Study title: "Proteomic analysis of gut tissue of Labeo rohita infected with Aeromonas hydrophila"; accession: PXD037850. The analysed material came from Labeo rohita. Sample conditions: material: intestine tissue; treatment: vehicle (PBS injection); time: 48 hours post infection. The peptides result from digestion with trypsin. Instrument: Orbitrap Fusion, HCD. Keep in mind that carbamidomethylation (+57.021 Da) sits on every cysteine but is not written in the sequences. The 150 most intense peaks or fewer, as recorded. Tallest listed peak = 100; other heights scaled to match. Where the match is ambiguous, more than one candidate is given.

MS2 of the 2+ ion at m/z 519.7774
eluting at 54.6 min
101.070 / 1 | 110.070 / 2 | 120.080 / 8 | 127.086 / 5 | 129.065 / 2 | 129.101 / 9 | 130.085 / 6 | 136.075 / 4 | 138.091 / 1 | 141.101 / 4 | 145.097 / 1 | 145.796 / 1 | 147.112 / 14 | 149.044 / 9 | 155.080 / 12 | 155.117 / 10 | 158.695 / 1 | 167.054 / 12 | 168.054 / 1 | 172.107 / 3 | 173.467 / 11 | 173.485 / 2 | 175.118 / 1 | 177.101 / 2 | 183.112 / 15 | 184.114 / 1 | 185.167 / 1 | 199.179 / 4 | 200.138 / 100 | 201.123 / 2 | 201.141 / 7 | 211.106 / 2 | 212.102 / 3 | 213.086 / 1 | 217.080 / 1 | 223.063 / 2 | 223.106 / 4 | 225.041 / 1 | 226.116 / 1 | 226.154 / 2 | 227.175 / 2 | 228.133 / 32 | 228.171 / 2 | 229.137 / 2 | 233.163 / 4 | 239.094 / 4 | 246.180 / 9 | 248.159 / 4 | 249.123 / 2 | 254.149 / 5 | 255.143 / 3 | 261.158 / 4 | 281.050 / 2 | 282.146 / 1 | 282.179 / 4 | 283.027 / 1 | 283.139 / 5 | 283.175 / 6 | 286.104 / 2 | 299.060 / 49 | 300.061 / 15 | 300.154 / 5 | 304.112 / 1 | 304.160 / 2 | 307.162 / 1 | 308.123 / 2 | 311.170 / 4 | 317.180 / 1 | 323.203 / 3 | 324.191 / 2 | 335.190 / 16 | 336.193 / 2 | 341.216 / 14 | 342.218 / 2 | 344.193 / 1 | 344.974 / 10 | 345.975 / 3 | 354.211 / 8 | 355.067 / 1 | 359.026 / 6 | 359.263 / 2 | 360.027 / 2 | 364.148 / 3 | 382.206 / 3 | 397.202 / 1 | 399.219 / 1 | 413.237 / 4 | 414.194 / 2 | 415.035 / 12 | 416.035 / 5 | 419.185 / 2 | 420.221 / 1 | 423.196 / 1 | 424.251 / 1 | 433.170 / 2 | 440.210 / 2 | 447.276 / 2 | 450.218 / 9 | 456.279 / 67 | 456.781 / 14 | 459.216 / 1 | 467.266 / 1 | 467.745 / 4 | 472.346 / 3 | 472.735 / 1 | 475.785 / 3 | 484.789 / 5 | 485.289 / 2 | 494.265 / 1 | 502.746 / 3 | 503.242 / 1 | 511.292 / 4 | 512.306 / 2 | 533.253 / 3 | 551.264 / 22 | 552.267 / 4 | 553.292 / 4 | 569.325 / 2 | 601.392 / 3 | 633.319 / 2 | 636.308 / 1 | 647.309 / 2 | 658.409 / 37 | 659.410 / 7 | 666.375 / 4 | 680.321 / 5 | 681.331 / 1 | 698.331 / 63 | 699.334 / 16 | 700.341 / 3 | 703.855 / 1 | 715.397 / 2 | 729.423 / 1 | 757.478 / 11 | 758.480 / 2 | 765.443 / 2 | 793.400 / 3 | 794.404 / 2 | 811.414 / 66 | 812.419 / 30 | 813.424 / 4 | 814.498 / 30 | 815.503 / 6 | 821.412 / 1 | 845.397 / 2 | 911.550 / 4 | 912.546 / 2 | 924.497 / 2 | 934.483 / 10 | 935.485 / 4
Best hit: NLLFTDSTK, probability 99%
Molecular formula: C46H75N11O16
Mass error: +0.9 ppm
Matched intensity: 46%
Bond coverage: 8 of 8
Fragment ions:
imm(F) 120.080
y1-H2O 129.101
y1-NH3 130.085
y1 147.112
int. LL-CO 199.179
a2 200.138
a2+i 201.141
b2-NH3 211.106
int. TD 217.080
int. LL 227.175
b2 228.133
b2+i 229.137
int. LF-CO 233.163
y2 248.159
int. FT 249.123
int. LF 261.158
int. TDS-H2O 286.104
int. TDS 304.112
y3-H2O 317.180
b3-H2O 323.203
b3-NH3 324.191
y3 335.190
y3+i 336.193
b3 341.216
b3+i 342.218
int. FTD 364.148
y7-H2O²⁺ 397.202
y4 450.218
y5-H2O 533.253
y5 551.264
y5+i 552.267
y6-H2O 680.321
y6 698.331
y6+i 699.334
y6+2i 700.341
y7-H2O 793.400
y7-H2O+i 794.404
y7 811.414
y7+i 812.419
y7+2i 813.424
y8 924.497
Probable co-eluting peptide: AGPGVGELIVK, 2+, precursor 520.31. Ions: b2 129.065, b3 226.116, y2 246.180, b4 283.139, y3 359.263, b5 382.206, y4 472.346, y5 601.392, y6 658.409, y7 757.478, y8 814.498, y9 911.550